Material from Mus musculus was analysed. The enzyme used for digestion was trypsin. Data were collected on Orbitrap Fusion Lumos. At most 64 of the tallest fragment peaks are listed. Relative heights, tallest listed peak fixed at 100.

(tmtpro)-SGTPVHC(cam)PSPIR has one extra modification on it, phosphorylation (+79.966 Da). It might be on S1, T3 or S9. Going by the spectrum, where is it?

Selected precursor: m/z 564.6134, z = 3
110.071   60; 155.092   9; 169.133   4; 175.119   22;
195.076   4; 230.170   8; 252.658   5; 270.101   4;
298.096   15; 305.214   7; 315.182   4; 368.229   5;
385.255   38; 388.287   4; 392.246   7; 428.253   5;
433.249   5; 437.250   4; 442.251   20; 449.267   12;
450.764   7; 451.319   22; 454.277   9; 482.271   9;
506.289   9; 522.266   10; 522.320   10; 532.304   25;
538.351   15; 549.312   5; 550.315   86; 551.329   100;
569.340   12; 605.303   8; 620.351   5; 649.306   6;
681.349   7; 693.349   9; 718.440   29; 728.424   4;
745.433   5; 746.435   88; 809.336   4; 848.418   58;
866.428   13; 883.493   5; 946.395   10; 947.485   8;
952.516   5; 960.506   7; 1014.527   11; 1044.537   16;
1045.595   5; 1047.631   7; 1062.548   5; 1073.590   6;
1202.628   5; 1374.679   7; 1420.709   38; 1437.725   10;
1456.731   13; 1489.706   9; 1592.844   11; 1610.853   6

The site that agrees with b6²⁺ at 442.251, b3 at 550.315 and b5 at 746.435 is S9 and not T3. The site that agrees with b6²⁺ at 442.251, b3 at 550.315 and b5 at 746.435 is S9 and not S1. The site is S9: (tmtpro)-SGTPVHC(cam)PS(ph)PIR.

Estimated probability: 0.99
Fragment matches: 551.329 y5-H3PO4; 746.435 b5; 550.315 b3; 110.071 imm(H); 848.418 y7-H3PO4; 385.255 y3; 718.440 a5; 532.304 b3-H2O; 175.119 y1; 442.251 b6²⁺; 1044.537 y9-H3PO4; 298.096 HC(cam) internal; 449.267 b2; 522.320 a3; 946.395 y7; 522.266 b7²⁺; 454.277 y4-H3PO4; 605.303 b9-H3PO4²⁺; 947.485 y8-H3PO4; 392.246 b1; 305.214 tag ion; 649.306 y5; 433.249 b6-H2O²⁺; 368.229 y3-NH3; 883.493 b6; 270.101 HC(cam)-CO internal; 728.424 b5-H2O; 809.336 y6